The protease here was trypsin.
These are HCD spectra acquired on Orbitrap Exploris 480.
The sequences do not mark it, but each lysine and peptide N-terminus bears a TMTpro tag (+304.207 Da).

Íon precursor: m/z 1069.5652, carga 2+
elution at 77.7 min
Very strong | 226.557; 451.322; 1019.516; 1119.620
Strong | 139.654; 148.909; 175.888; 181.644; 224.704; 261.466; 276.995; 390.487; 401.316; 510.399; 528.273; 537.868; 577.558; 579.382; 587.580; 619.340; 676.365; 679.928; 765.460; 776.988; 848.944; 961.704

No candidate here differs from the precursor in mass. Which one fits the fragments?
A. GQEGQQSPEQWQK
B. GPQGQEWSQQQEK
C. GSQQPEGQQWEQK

The answer is GQEGQQSPEQWQK, option A.

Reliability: 99%
Assignments: 451.322 is y1; 579.382 is y2; 765.460 is y3; 1119.620 is y6; 619.340 is b3; 676.365 is b4; 1019.516 is b7